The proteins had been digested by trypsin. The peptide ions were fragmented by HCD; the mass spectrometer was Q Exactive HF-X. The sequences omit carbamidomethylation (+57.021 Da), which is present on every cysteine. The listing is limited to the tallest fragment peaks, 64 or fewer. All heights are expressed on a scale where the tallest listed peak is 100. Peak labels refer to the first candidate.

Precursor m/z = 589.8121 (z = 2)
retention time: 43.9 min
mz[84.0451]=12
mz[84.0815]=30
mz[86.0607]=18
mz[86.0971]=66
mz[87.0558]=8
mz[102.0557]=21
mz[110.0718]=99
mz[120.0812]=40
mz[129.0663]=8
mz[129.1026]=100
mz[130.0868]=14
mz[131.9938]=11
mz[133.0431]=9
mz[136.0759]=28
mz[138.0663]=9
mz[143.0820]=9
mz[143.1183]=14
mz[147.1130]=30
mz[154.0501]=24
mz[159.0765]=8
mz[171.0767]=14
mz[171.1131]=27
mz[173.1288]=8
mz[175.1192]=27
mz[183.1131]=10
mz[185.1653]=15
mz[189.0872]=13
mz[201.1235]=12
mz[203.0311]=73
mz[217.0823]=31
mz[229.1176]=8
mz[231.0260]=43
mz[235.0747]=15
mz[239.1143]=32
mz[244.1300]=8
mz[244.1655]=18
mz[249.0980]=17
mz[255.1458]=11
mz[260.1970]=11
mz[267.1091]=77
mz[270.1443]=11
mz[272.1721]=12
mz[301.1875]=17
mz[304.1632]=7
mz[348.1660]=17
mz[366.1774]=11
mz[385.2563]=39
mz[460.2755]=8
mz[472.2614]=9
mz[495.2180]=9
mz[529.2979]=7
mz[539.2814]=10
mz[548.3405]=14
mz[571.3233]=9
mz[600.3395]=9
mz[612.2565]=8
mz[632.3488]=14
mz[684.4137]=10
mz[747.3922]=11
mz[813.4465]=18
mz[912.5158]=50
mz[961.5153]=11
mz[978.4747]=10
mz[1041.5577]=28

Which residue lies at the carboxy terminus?
The residue is arginine (R).

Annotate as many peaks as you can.
y1 +R (175.1192); y2 +P (272.1721); y3 +L (385.2563); y5 +AD (571.3233); y7 +EL (813.4465); y8 +V (912.5158); y9 +E (1041.5577); b2 +HE (267.1091); b3 +V (366.1774); b4 +E (495.2180); y2-NH3 (255.1458); b2-H2O (249.0980); b3-H2O (348.1660); a2 (239.1143); imm(E-H2O) (84.0451); imm(L/I) (86.0971); imm(E) (102.0557); imm(H) (110.0718)

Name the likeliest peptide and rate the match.
HEVELADLPR (prob. 99%)